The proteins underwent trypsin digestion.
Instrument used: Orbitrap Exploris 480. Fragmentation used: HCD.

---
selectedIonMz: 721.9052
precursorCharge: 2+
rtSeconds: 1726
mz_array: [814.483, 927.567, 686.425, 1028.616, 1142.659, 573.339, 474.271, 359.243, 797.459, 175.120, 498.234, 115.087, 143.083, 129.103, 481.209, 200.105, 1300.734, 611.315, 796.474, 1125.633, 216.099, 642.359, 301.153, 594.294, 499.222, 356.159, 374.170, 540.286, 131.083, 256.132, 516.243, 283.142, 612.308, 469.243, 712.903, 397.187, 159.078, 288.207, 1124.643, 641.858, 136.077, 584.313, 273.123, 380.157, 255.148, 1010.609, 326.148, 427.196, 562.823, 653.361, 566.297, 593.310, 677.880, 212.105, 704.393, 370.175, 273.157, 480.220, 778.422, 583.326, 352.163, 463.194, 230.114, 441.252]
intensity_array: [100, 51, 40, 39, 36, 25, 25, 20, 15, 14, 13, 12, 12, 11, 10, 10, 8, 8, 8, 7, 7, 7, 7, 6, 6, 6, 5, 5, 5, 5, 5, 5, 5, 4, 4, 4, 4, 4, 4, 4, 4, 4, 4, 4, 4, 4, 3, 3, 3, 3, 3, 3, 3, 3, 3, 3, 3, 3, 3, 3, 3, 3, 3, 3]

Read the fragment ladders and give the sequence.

The precursor, m/z 721.9052 with charge state 2+, has neutral mass 1441.796 Da.

y series, C-terminal end first, starting from the mass of water plus a proton (19.018):
y1 175.120: +156.102 = R
y2 288.207: +113.087 = L/I
y3 359.243: +71.036 = A
y4 474.271: +115.028 = D
y5 573.339: +99.068 = V
y6 686.425: +113.086 = L/I
y7 814.483: +128.058 = Q
y8 927.567: +113.084 = L/I
y9 1028.616: +101.049 = T
y10 1142.659: +114.043 = N
y12 1300.734: +158.075 = a gap that fits A + S, or G + T (order open)
Subtracting the last y ion from MH+: 142.07 = a mass that would fit A + A

Beginning at a proton (1.007), read the b ions from the N-terminus:
b2 143.083: +142.076 = a mass that would fit A + A
b3 200.105: +57.022 = G
b4 301.153: +101.048 = T
b6 516.243: +215.090 = a gap that fits N + T, or Q + S (order open)

Sequence with mass gaps: <142.076>GTNTLQLVDALR. Read L as L or I.

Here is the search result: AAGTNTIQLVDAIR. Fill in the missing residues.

142.076: AA, 142.074 by calculation
Total: 1441.789 Da calculated, 1441.796 Da from the precursor.

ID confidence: firm, 99%
Peak annotations: 175.120 (y1), 288.207 (y2), 359.243 (y3), 474.271 (y4), 573.339 (y5), 686.425 (y6), 814.483 (y7), 927.567 (y8), 1028.616 (y9), 1142.659 (y10), 1300.734 (y12), 143.083 (b2), 200.105 (b3), 301.153 (b4), 516.243 (b6), 796.474 (y7-H2O), 797.459 (y7-NH3), 1010.609 (y9-H2O), 1124.643 (y10-H2O), 1125.633 (y10-NH3), 562.823 (y10-H2O(2+)), 641.858 (y12-H2O(2+)), 642.359 (y12-NH3(2+)), 677.880 (y13-NH3(2+)), 283.142 (b4-H2O), 397.187 (b5-H2O), 498.234 (b6-H2O), 499.222 (b6-NH3), 611.315 (b7-H2O), 612.308 (b7-NH3), 115.087 (a2), 273.157 (a4), 712.903 (prec-H2O(2+)), 131.083 (internal GT-CO), 159.078 (internal GT), 212.105 (internal AGT-H2O), 216.099 (internal TN), 230.114 (internal AGT), 273.123 (internal GTN), 374.170 (internal GTNT)